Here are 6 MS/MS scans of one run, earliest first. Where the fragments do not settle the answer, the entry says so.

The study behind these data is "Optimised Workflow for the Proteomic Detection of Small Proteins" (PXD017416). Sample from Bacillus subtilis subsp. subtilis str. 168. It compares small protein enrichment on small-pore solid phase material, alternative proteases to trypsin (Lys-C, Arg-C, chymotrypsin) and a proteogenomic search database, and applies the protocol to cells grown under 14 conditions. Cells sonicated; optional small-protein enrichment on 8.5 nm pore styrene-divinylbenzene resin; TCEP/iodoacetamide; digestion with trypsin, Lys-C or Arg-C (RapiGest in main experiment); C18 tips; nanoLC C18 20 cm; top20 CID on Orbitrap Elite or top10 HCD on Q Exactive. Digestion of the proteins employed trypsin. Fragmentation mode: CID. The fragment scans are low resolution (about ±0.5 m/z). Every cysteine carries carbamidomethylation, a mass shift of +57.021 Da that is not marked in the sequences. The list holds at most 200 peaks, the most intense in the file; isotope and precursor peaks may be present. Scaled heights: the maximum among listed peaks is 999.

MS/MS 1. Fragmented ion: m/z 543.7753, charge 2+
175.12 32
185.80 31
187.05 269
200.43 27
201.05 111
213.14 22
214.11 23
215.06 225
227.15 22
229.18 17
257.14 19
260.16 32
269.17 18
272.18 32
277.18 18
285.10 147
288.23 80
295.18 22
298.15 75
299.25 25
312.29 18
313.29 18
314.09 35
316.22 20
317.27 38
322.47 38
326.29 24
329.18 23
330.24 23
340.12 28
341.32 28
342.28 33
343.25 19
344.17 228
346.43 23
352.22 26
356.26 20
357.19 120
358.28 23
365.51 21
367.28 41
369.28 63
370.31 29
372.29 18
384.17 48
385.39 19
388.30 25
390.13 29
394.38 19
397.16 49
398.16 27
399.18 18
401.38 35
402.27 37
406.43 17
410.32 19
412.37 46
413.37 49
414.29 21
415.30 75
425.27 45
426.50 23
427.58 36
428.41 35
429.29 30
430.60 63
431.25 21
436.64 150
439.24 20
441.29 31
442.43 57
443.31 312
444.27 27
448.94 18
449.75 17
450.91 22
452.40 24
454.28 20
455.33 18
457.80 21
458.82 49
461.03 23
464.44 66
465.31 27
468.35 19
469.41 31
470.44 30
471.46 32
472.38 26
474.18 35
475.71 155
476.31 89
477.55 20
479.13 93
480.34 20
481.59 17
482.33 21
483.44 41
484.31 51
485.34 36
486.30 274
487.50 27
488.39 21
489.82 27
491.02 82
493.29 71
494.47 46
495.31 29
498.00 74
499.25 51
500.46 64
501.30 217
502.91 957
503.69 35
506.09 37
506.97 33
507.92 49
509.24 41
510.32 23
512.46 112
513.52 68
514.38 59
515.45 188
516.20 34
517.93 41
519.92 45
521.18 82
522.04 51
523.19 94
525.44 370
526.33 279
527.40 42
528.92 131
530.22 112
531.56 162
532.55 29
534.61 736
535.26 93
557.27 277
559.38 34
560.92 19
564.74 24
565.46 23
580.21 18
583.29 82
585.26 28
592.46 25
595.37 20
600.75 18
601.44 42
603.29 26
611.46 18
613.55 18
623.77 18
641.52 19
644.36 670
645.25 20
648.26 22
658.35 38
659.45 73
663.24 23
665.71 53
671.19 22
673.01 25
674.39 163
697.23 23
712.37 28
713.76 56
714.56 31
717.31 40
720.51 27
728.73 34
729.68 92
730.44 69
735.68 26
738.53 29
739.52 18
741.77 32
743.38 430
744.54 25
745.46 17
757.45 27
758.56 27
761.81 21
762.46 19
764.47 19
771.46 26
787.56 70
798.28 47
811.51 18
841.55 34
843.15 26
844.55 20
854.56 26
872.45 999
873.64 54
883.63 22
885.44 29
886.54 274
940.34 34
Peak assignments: none made
ID: not identified

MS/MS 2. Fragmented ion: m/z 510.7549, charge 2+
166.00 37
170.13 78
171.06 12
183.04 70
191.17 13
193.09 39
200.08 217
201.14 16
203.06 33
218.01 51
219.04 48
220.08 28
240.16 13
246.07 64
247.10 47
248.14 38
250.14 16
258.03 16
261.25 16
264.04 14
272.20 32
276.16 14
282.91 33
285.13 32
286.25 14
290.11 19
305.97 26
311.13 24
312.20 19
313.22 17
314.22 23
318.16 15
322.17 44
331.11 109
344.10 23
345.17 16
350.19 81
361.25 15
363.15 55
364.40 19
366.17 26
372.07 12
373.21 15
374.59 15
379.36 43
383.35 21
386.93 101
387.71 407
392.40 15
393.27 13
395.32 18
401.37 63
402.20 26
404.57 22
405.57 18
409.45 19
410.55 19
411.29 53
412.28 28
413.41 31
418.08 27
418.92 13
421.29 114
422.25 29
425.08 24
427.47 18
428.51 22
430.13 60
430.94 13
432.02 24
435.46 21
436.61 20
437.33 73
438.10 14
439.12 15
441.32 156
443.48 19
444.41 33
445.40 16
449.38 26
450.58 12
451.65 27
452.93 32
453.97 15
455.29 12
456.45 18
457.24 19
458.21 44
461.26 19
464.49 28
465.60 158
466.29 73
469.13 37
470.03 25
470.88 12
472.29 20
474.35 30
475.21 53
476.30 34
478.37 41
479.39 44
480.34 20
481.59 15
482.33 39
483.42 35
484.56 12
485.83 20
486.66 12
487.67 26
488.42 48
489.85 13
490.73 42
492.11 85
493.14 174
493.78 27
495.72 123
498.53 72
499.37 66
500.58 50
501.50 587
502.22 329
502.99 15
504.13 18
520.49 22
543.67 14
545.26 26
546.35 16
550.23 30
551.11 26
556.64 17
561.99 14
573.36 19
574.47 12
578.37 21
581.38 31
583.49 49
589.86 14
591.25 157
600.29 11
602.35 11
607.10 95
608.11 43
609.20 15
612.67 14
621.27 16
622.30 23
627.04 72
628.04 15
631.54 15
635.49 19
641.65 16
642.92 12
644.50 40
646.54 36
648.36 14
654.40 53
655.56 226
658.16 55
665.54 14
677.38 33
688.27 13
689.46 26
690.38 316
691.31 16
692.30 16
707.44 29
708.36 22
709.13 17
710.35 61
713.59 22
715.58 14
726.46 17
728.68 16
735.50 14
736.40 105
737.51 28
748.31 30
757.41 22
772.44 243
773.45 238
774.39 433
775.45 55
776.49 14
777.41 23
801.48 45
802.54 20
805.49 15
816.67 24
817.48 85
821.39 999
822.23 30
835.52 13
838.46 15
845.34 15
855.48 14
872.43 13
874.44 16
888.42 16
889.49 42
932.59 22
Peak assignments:
y3	363.15
y5	591.25
y6	690.38
y7	821.39
b2	200.08
b3	331.11
b4	430.13
b5	545.26
y4-18	458.21
b2-17	183.04
precursor-18(2+)	501.50
b4 isotope	430.94
y6 isotope	691.31
y7 isotope	822.23
ID: AQMVDISEK
Confidence: fairly high
Calculated monoisotopic mass: 1019.4957 Da | Bond coverage: 5 of 8

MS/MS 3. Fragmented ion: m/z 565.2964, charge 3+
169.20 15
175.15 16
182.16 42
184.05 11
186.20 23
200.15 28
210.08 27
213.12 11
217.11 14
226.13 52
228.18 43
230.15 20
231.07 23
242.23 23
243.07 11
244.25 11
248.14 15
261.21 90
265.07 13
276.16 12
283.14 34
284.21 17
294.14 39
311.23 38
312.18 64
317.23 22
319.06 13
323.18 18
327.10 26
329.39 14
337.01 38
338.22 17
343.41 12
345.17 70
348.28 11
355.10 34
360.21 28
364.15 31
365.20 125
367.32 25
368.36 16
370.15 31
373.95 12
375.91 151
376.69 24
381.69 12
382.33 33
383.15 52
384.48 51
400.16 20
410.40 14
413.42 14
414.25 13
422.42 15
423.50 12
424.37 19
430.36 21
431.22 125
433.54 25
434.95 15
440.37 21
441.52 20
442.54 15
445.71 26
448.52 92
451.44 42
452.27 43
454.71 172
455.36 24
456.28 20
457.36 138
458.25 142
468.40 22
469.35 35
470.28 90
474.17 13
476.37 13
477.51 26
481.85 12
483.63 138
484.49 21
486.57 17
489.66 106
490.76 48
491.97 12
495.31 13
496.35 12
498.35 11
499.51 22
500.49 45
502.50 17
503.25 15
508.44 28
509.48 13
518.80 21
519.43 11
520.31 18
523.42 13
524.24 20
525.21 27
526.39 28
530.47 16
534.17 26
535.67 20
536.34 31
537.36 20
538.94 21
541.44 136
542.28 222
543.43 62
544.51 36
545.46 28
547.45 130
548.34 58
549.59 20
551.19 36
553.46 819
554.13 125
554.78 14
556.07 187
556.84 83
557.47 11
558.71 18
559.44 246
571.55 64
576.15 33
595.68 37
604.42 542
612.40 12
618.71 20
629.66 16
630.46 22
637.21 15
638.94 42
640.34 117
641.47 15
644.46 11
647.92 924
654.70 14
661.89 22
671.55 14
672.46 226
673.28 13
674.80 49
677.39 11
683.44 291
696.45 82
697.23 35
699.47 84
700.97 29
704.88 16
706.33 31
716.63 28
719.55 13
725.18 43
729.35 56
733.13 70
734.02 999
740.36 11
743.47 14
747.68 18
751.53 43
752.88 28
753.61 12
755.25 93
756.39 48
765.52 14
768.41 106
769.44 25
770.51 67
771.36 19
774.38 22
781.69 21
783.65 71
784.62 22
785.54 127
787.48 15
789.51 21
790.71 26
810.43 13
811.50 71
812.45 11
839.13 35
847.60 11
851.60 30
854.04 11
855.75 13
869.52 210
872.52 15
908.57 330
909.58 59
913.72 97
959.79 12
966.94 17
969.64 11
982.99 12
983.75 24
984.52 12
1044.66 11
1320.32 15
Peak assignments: none made
ID: not identified

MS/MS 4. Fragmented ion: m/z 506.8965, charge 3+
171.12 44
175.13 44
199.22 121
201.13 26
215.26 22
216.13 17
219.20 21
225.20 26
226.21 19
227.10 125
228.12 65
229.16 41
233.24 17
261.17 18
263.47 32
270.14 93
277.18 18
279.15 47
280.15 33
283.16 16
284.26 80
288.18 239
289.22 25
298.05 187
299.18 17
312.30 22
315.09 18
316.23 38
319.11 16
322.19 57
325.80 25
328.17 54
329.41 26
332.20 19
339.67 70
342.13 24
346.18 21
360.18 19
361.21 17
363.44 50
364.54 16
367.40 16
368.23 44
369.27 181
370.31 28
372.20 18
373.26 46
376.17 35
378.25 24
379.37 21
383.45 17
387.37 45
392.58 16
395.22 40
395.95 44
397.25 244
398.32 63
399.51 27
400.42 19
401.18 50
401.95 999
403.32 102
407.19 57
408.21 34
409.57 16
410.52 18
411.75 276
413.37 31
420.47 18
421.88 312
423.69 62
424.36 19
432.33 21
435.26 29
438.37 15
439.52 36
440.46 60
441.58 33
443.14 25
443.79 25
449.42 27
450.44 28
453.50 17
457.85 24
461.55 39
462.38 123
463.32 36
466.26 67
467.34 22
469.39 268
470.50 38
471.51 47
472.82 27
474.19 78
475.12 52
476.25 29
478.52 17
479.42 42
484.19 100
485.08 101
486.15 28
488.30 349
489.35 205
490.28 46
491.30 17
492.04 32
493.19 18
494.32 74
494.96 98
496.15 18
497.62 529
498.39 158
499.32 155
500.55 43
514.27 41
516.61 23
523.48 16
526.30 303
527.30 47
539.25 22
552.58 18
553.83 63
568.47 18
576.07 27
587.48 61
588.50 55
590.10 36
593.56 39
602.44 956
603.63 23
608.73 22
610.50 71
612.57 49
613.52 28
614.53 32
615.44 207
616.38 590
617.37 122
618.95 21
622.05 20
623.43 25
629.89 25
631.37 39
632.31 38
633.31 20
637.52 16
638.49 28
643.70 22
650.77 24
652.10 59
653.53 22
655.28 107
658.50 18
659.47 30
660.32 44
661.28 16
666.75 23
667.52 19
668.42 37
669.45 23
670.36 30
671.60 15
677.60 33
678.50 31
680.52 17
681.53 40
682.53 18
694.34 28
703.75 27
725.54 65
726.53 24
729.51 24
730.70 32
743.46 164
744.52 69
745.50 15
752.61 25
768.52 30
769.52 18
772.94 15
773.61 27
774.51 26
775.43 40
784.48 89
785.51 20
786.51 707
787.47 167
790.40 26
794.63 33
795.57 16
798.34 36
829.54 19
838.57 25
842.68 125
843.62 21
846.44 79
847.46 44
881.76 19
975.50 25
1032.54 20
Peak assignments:
y1	175.13
y2	322.19
y3	469.39
y4	526.30
y5	655.28
y11(2+)	602.44
y11(3+)	401.95
b7(2+)	397.25
b9(2+)	497.62
y8-18(2+)	411.75
b2-18	298.05
b9-18(2+)	488.30
a2	288.18
y3 isotope	470.50
y4 isotope	527.30
ID: EWPEHGGAEGFFR
Confidence: high
Calculated monoisotopic mass: 1517.6688 Da | Bond coverage: 7 of 12

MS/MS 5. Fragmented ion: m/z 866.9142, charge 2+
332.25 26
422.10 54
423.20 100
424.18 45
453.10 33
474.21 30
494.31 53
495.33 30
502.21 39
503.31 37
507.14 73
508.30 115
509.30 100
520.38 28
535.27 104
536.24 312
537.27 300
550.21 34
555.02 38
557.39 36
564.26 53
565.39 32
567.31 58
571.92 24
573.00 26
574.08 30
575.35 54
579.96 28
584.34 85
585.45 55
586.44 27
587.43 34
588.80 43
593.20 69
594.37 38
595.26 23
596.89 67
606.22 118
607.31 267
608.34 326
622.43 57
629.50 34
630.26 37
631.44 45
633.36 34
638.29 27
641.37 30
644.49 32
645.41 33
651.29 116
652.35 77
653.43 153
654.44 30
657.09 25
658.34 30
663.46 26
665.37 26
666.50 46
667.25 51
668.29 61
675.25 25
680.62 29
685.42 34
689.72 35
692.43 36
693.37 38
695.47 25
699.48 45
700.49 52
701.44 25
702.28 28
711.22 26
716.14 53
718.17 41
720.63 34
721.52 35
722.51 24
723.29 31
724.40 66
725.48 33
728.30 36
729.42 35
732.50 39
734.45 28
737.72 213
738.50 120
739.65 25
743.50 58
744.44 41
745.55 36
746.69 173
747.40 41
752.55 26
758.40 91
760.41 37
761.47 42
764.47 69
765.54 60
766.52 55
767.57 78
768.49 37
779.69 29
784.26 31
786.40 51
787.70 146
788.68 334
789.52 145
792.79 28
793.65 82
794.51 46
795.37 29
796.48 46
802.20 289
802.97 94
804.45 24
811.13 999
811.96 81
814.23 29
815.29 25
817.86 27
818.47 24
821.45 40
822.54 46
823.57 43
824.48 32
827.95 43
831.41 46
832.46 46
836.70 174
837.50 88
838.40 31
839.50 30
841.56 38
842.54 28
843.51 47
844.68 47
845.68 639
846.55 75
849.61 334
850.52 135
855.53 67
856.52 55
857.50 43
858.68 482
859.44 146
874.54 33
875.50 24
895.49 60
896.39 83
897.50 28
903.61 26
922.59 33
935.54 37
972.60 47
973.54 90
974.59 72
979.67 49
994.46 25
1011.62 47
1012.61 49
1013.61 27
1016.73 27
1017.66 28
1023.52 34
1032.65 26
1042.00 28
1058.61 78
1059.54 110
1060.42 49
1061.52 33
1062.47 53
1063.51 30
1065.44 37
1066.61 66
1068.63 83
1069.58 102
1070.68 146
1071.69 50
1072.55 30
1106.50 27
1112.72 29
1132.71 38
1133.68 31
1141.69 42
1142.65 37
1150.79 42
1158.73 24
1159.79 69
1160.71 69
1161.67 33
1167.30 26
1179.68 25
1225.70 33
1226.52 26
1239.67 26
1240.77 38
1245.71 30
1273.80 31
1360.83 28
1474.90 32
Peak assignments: none made
ID: none found

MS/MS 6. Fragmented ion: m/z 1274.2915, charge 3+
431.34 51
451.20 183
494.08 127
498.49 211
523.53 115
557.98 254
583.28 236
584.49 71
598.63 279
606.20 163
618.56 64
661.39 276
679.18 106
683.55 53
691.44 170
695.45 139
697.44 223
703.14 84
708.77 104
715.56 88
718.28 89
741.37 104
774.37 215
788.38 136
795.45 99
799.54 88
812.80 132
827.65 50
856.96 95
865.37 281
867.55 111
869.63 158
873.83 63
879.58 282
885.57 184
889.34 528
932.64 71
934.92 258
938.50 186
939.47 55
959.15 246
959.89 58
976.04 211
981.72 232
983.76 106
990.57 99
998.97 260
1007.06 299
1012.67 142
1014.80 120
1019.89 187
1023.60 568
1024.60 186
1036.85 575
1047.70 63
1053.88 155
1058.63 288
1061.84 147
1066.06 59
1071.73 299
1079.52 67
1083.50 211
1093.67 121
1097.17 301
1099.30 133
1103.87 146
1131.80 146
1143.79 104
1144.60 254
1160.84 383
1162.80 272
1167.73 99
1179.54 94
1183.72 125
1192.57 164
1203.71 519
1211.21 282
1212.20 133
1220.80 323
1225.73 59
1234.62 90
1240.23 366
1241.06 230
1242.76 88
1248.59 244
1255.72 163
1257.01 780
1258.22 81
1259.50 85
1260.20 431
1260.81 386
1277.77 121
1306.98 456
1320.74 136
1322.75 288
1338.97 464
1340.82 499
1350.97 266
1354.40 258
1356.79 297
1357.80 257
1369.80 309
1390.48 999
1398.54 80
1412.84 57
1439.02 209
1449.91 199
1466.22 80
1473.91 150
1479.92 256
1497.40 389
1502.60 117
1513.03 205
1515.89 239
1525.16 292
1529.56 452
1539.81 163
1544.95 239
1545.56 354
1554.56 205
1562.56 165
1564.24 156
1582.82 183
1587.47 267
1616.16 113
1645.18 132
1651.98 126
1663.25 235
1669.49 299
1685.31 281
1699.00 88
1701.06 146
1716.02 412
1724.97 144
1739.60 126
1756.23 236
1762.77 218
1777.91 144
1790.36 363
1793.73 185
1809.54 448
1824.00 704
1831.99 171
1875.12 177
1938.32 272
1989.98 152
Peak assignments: none made
ID: unidentified